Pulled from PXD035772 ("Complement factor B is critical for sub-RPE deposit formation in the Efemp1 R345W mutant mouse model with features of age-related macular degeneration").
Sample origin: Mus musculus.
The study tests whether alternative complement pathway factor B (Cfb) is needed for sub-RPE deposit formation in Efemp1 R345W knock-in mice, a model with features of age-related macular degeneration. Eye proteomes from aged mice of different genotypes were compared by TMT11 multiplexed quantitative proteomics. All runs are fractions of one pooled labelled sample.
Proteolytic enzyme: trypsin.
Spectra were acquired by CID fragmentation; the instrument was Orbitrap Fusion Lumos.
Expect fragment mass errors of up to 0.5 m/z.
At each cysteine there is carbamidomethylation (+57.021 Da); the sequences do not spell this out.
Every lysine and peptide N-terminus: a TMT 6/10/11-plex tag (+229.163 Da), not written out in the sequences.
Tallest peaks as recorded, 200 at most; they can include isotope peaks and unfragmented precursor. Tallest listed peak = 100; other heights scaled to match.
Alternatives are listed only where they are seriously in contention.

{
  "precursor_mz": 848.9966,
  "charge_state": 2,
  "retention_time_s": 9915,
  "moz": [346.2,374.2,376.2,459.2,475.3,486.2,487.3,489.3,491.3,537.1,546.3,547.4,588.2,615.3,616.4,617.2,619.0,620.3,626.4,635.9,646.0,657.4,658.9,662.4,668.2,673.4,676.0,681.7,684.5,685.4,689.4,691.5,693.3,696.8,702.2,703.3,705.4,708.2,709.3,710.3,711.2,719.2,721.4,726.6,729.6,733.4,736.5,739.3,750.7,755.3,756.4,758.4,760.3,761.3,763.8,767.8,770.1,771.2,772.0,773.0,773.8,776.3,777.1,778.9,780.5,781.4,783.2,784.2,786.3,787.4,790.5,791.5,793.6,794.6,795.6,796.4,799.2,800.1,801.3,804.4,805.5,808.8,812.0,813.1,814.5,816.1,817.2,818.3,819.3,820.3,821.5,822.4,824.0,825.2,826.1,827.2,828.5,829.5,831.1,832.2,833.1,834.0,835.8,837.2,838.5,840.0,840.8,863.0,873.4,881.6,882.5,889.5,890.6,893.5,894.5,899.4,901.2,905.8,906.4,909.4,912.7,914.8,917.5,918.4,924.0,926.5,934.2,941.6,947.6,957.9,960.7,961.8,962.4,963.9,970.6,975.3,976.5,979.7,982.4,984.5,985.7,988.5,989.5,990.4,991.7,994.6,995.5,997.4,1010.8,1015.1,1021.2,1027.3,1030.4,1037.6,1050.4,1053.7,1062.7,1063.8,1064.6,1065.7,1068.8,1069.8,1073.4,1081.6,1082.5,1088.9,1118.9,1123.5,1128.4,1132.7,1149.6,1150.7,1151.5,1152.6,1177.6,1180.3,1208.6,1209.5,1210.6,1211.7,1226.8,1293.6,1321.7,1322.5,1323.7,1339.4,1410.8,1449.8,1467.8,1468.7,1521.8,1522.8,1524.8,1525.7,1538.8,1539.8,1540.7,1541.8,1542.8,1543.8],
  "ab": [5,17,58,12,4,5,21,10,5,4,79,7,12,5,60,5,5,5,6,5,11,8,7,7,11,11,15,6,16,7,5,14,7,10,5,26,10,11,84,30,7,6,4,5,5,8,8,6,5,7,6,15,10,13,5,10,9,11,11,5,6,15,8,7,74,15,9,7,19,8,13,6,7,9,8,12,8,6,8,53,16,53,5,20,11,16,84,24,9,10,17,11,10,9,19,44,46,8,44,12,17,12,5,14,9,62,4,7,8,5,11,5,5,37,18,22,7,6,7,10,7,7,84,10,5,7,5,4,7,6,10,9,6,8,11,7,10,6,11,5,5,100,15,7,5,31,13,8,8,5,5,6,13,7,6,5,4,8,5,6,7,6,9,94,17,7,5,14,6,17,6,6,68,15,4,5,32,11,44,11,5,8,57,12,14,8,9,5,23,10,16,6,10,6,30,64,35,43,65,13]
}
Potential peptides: {"GSLESTLAYGLK": "99%"}
Chemical formula: C71[13C]8H131N15[15N]2O23
Monoisotopic mass: 1695.9813 Da
Precursor error: -1.6 ppm
Matched intensity: 45%
Species: Mus musculus
Neutral mass: 1695.979 Da
What each peak is: y1 (376.2), y2 (489.3), y3 (546.3), y4 (709.3), y5 (780.5), y6 (893.5), y7 (994.6), y8 (1081.6), y9 (1210.6), y10 (1323.7), y11 (1410.8), b2 (374.2), b3 (487.3), b4 (616.4), b5 (703.3), b6 (804.4), b7 (917.5), b8 (988.5), b9 (1151.5), b10 (1208.6), b11 (1321.7), y7-18 (976.5), b6-18 (786.3), b7-18 (899.4), a2 (346.2), a3 (459.2), a4 (588.2), a7 (889.5), prec-18(2+) (840.0), y3 isotope (547.4), b4 isotope (617.2), y4 isotope (710.3), y5 isotope (781.4), b6-18 isotope (787.4), b6 isotope (805.5), y6 isotope (894.5), b7 isotope (918.4), b8 isotope (989.5), y7 isotope (995.5), y8 isotope (1082.5), b9 isotope (1152.6), b10 isotope (1209.5), y9 isotope (1211.7), b11 isotope (1322.5)